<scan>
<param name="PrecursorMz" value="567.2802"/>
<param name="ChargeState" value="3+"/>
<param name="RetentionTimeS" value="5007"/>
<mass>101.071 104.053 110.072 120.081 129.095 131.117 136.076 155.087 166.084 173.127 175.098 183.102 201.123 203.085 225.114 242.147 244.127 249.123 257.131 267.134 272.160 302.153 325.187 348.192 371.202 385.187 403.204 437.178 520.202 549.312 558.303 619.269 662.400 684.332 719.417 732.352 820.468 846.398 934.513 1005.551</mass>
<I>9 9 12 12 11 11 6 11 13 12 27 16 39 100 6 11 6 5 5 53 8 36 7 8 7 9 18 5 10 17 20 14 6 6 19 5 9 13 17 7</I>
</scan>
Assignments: y3 +HSK 371.202; y4 +C[+45.9877] 520.202; y5 +V 619.269; y6 +I 732.352; y7 +N 846.398; b2 +LQ 242.147; b6 684.332; immonium Q 101.071; immonium H 110.072
Possible peptides:
- LQAQQDAVNIVC[+45.9877]HSK (probable, 90%)
PTMs: methylthio (MMTS) blocking on C12
Elemental formula: C70H118N22O23S2
Monoisotopic mass: 1698.8182 Da
Mass error: +0.4 ppm
Explained intensity: 14%
Bonds covered: 7 of 14
Source protein: 26S proteasome non-ATPase regulatory subunit 4 (RCJMB04_31h10, Q5ZI14)
Location: 26-40
Species: Gallus gallus
Measured neutral mass: 1698.819 Da
Order not shown by the fragments: L1-Q2, A3-D6, A7-V8, H13-K15

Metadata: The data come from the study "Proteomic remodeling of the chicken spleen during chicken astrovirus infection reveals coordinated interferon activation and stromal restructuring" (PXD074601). Sample from Gallus gallus. Experimental condition: strain: specific-pathogen-free White Leghorn; material: spleen; time: 4 days post-infection. Peptides were produced with trypsin as the protease. The mass spectrometer was Q Exactive.